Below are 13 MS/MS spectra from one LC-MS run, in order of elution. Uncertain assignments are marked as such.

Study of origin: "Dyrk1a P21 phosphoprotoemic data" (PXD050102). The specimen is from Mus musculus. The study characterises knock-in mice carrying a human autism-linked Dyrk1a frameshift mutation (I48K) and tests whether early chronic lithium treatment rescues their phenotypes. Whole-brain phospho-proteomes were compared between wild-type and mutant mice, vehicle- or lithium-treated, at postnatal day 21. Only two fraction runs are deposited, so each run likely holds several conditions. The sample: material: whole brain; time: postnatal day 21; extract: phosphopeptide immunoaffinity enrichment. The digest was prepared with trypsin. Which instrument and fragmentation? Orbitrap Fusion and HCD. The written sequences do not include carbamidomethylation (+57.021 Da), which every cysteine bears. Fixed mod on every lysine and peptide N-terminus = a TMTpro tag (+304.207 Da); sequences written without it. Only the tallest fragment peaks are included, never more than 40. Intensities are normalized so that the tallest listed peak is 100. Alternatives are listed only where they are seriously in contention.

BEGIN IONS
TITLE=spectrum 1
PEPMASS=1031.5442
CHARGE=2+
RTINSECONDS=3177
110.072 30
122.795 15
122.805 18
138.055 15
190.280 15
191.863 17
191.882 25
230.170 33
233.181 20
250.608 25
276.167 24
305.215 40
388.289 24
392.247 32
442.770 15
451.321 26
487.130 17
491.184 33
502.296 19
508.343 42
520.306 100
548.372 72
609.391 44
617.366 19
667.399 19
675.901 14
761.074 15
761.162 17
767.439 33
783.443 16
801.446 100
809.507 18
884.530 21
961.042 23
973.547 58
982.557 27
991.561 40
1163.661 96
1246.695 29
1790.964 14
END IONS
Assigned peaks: 451.321 [y1+ +K], 508.343 [y2+ +G], 609.391 [y3+ +T], 809.507 [y5+ +TV], 1163.661 [y8+ +PQE], 392.247 [b1+ +S], 520.306 [b2+ +Q], 1246.695 [y9-H3PO4+], 502.296 [b2-H2O+], 801.446 [b5-H3PO4+], 982.557 [parent-H3PO4++], 305.215 [tag ion]
Matches:
- SQPTT[Phospho]PQETVTGK (0.90)
- SQPT[Phospho]TPQETVTGK (0.10)
These differ only in where the modification sits.
Calculated monoisotopic mass: 2061.0640 Da | Error: +4.8 ppm | Backbone bonds with an ion: 7 of 12

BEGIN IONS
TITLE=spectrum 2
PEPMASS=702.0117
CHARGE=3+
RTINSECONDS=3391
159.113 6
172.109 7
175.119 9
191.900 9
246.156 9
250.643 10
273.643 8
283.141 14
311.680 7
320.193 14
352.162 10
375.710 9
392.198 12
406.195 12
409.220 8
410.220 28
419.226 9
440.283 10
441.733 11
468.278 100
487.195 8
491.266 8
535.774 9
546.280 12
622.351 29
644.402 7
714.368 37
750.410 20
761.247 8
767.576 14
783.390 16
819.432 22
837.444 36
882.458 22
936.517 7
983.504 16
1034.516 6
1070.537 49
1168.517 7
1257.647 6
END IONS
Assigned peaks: 175.119 [y1+ +R], 246.156 [y2+ +A], 409.220 [y3+ +Y], 546.280 [y4+ +H], 273.643 [y4++], 714.368 [y6+ +PA], 1168.517 [y10+], 468.278 [b1+ +Y], 622.351 [b3+ +PG], 750.410 [b4+ +Q], 837.444 [b5+ +S], 936.517 [b6+ +V], 783.390 [y7-H3PO4+], 882.458 [y8-H3PO4+], 441.733 [y8-H3PO4++], 983.504 [y9-H3PO4+], 1070.537 [y10-H3PO4+], 535.774 [y10-H3PO4++], 819.432 [b5-H2O+], 440.283 [a1+], 283.141 [internal-PGQ]
Matches:
- YPGQSVSTVS[Phospho]PAHYAR (0.99)
Calculated monoisotopic mass: 2103.0111 Da | Error: +1.0 ppm | Backbone bonds with an ion: 10 of 15

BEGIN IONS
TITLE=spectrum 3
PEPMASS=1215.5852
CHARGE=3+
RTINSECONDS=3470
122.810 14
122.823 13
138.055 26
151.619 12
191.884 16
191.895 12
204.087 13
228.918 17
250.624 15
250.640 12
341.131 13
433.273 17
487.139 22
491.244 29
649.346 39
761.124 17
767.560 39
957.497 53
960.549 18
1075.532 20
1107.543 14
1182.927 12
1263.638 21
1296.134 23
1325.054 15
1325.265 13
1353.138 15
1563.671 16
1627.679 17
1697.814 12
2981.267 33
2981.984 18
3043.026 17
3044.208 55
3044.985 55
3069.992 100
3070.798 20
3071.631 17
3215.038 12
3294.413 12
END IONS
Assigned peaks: 1627.679 [y14+], 433.273 [b1+ +Q], 649.346 [b3+ +ES], 957.497 [b6+ +PPN], 1563.671 [y14-CH4SO+], 960.549 [b13-H3PO4++], 1182.927 [parent-H3PO4+++]
Matches:
- QESPPNPPIS[Phospho]PGKPANDTNSNNNM[Oxidation]TYR (0.60)

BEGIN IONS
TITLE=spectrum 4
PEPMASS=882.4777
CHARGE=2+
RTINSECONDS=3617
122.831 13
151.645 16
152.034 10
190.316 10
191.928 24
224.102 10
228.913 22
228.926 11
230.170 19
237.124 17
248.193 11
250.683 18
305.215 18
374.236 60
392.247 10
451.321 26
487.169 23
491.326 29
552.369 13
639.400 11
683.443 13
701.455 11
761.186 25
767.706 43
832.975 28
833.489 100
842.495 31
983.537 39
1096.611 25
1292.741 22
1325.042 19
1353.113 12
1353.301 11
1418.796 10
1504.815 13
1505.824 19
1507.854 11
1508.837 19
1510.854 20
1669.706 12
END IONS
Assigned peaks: 451.321 [y1+ +K], 552.369 [y2+ +T], 639.400 [y3+ +S], 983.537 [y6+ +SEQ], 1096.611 [y7+ +I], 1292.741 [y9+ +PV], 683.443 [b4-H3PO4+], 833.489 [parent-H3PO4++], 305.215 [tag ion]
Matches:
- S[Phospho]PVISEQSTK (0.99)
Calculated monoisotopic mass: 1762.9363 Da | Error: +2.6 ppm | Backbone bonds with an ion: 6 of 9

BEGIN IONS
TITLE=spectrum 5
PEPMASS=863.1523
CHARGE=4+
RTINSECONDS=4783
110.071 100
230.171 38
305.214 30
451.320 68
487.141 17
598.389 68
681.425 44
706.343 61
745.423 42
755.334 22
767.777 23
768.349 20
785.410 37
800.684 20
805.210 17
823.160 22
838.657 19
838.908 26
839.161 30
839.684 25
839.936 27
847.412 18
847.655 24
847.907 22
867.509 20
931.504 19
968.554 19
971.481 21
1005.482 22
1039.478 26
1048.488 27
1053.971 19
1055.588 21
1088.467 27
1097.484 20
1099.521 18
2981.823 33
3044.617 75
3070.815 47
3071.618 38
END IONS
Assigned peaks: 451.320 [y1+ +K], 598.389 [y2+ +F], 745.423 [y3+ +M[Oxidation]], 931.504 [y4+ +W], 1099.521 [b7+], 755.334 [b10++ +SRS[Phospho]], 1053.971 [b15++], 1097.484 [b16++ +S], 681.425 [y3-CH4SO+], 867.509 [y4-CH4SO+], 968.554 [y5-CH4SO+], 1055.588 [y6-CH4SO+], 1005.482 [y14-H3PO4++], 706.343 [b10-H3PO4++], 1048.488 [b16-H3PO4++], 1088.467 [b16-H2O++], 838.657 [parent-H3PO4++++], 110.071 [immonium H], 305.214 [tag ion], 838.908 [parent-H3PO4++++ isotope], 839.161 [parent-H3PO4++++ 2nd isotope]
Matches:
- SQFSESESRS[Phospho]PLEEESHSTWM[Oxidation]FK (0.80)

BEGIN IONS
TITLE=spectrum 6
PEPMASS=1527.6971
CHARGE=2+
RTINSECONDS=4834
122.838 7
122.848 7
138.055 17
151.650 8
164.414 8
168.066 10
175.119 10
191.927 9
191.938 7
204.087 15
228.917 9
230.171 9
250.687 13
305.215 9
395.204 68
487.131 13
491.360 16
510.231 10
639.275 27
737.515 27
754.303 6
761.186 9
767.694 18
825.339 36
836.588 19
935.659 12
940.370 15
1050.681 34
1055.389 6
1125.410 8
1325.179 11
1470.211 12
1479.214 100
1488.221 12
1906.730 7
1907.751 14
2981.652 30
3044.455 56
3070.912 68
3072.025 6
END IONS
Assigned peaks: 175.119 [y1+ +R], 395.204 [y3+ +YG], 510.231 [y4+ +D], 639.275 [y5+ +E], 754.303 [y6+ +D], 825.339 [y7+ +A], 940.370 [y8+ +D], 1055.389 [y9+ +D], 737.515 [b1+ +K], 836.588 [b2+ +V], 935.659 [b3+ +V], 1050.681 [b4+ +D], 1906.730 [y16-H3PO4+], 305.215 [tag ion]
Matches:
- KVVDYS[Phospho]QFQESDDADEDYGR (0.70)
- KVVDYSQFQES[Phospho]DDADEDYGR (0.25)
These differ only in where the modification sits.

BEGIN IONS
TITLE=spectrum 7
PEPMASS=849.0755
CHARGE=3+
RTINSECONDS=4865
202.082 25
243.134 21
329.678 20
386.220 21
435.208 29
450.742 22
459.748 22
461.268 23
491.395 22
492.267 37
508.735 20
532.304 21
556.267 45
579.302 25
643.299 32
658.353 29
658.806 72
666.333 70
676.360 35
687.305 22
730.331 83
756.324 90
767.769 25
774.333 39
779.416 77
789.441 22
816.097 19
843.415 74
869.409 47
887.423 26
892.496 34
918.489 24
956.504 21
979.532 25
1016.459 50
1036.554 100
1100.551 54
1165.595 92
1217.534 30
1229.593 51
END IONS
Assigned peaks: 556.267 [y4+], 643.299 [y5+ +S], 730.331 [y6+ +S], 843.415 [y7+ +I], 956.504 [y8+ +I], 1100.551 [y10+ +GS], 1229.593 [y11+ +E], 687.305 [b4+], 774.333 [b5+ +S], 887.423 [b6+ +L], 1016.459 [b7+ +E], 1217.534 [b9+ +SN], 492.267 [y4-CH4SO+], 579.302 [y5-CH4SO+], 666.333 [y6-CH4SO+], 779.416 [y7-CH4SO+], 892.496 [y8-CH4SO+], 979.532 [y9-CH4SO+], 1036.554 [y10-CH4SO+], 1165.595 [y11-CH4SO+], 461.268 [b2-H3PO4+], 532.304 [b3-H3PO4+], 676.360 [b5-H3PO4+], 756.324 [b5-H2O+], 789.441 [b6-H3PO4+], 869.409 [b6-H2O+], 918.489 [b7-H3PO4+], 202.082 [internal-SN], 243.134 [internal-LE]
Matches:
- S[Phospho]SAGSLESNVEGSIISSPHM[Oxidation]R (0.55)
- SS[Phospho]AGSLESNVEGSIISSPHM[Oxidation]R (0.40)
These differ only in where the modification sits.

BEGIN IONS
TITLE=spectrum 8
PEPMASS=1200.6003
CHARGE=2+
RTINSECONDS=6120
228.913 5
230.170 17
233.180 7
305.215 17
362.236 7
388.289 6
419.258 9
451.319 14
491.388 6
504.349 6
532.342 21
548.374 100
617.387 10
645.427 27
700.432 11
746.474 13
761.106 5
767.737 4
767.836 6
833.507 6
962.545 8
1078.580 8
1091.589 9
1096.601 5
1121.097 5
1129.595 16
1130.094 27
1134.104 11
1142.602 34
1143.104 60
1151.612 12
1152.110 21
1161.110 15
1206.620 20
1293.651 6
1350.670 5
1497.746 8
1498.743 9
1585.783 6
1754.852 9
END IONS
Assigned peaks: 451.319 [y1+ +K], 548.374 [y2+ +P], 362.236 [b1+ +G], 419.258 [b2+ +G], 532.342 [b3+ +L], 645.427 [b4+ +L], 746.474 [b5+ +T], 833.507 [b6+ +S], 962.545 [b7+ +E], 1091.589 [b8+ +E], 1206.620 [b9+ +D], 1293.651 [b10+ +S], 1350.670 [b11+ +G], 1497.746 [b12+ +F], 1096.601 [y8-H3PO4+], 1754.852 [b15-H3PO4+], 504.349 [a3+], 1151.612 [parent-H3PO4++], 305.215 [tag ion], 1152.110 [parent-H3PO4++ isotope], 1498.743 [b12+ isotope]
Matches:
- GGLLTSEEDSGFSTS[Phospho]PK (0.95)
Calculated monoisotopic mass: 2399.1754 Da | Error: +4.4 ppm | Backbone bonds with an ion: 14 of 16

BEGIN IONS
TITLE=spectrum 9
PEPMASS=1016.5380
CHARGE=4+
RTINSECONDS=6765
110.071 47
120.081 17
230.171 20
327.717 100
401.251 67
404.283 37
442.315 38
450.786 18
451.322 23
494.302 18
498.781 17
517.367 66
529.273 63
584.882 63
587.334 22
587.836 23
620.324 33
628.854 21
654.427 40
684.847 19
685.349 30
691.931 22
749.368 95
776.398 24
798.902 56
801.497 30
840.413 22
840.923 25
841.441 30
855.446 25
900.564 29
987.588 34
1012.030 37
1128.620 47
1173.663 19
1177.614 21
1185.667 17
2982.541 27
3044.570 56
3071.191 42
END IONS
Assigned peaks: 529.273 [y4+], 1177.614 [y20++], 498.781 [b6++], 620.324 [b9++ +GAD], 684.847 [b10++ +E], 749.368 [b11++ +E], 798.902 [b12++ +V], 855.446 [b13++ +I], 841.441 [y14-NH3++], 1128.620 [y20-H3PO4++], 1012.030 [parent-H2O++++], 110.071 [immonium H], 685.349 [b10++ isotope]
Matches:
- QHLGQQGADEEVIPVTQETVVLPIPVRDT[Phospho]PQER (0.45)
- IVHFSVNACLTPICSLHHVAVT[Phospho]TVEGIGNTK (0.10)
- QHLGQQGADEEVIPVT[Phospho]QETVVLPIPVRDTPQER (0.10)
- QHLGQQGADEEVIPVTQET[Phospho]VVLPIPVRDTPQER (0.05)

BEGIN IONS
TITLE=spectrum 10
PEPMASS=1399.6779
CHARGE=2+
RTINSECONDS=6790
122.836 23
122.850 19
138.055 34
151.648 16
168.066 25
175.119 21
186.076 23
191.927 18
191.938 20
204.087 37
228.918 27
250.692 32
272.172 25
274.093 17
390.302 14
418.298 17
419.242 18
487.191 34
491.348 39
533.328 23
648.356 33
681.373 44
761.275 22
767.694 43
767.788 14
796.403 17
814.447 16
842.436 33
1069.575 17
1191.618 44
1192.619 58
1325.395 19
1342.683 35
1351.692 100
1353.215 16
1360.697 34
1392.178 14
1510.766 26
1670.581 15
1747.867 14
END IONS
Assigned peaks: 175.119 [y1+ +R], 272.172 [y2+ +P], 419.242 [y3+ +F], 681.373 [y5+ +VY], 796.403 [y6+ +D], 1191.618 [y10+], 418.298 [b1+ +L], 533.328 [b2+ +D], 648.356 [b3+ +D], 842.436 [b5+ +GH], 1069.575 [b7+ +LN], 390.302 [a1+], 1192.619 [y10+ isotope]
Matches:
- LDDGHLNNSLGS[Phospho]PVQADVYFPR (0.90)
- LDDGHLNNS[Phospho]LGSPVQADVYFPR (0.10)
These differ only in where the modification sits.
Calculated monoisotopic mass: 2797.3397 Da | Error: +0.5 ppm | Backbone bonds with an ion: 11 of 21

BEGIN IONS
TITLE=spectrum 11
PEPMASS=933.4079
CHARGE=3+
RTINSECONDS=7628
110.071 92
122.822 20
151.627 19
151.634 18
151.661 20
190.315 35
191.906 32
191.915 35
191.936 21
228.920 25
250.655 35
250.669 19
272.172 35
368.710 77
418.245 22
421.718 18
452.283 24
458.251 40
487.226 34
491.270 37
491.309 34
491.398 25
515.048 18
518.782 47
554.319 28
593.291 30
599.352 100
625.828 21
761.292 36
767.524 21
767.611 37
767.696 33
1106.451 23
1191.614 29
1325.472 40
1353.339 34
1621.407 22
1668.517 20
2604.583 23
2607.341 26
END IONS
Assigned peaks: 272.172 [y2+ +PR], 458.251 [y3+ +W], 452.283 [b1+ +F], 599.352 [b2+ +F], 368.710 [b3++ +H], 418.245 [b4++ +V], 518.782 [b7++ +SGG], 625.828 [b9++ +VD], 1106.451 [y9-H3PO4+], 110.071 [immonium H]
Matches:
- FFHVSGGVDGDTASS[Phospho]DDFDWPR (0.55)
- FFHVSGGVDGDTAS[Phospho]SDDFDWPR (0.35)
These differ only in where the modification sits.

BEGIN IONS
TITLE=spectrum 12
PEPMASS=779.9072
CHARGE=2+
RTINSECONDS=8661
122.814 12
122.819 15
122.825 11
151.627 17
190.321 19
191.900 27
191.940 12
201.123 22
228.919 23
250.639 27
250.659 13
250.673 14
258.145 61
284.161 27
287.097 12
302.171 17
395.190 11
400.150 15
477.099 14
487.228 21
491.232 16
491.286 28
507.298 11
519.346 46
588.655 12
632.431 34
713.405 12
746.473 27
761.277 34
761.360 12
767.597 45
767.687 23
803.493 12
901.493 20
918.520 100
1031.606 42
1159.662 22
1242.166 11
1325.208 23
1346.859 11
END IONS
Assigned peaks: 400.150 [y3+ +TS[Phospho]I], 519.346 [b2+ +TL], 632.431 [b3+ +L], 746.473 [b4+ +N], 803.493 [b5+ +G], 918.520 [b6+ +D], 1031.606 [b7+ +L], 1159.662 [b8+ +Q], 201.123 [y2-H3PO4+], 302.171 [y3-H3PO4+], 901.493 [b6-NH3+], 287.097 [internal-NGD]
Matches:
- TLLNGDLQTS[Phospho]I (0.90)
- TLLNGDLQT[Phospho]SI (0.10)
These differ only in where the modification sits.
Calculated monoisotopic mass: 1557.7976 Da | Error: +1.4 ppm | Backbone bonds with an ion: 7 of 10

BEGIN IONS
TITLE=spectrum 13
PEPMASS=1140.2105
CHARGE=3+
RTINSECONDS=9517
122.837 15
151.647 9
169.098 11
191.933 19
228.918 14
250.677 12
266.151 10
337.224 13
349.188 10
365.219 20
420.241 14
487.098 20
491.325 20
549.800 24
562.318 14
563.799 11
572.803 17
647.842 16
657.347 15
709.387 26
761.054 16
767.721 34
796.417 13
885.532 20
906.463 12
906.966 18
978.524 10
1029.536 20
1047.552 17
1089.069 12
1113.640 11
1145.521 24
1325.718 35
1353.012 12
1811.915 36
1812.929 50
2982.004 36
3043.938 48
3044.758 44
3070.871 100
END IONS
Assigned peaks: 885.532 [y7+], 1113.640 [y9+ +LD], 1325.718 [y11+ +PD], 1811.915 [y16+], 906.463 [y16++], 420.241 [b1+ +D], 562.318 [b3+ +AA], 709.387 [b4+ +F], 796.417 [b5+ +S], 978.524 [b7-H3PO4+], 1145.521 [b8-H3PO4+], 266.151 [internal-PPA], 365.219 [internal-PPAV], 906.966 [y16++ isotope], 1812.929 [y16+ isotope]
Matches:
- DAAFSS[Phospho]LS[Phospho]PPAVPASACPDLDLHYLALR (0.85)
Calculated monoisotopic mass: 3417.6042 Da | Error: +1.6 ppm | Backbone bonds with an ion: 8 of 27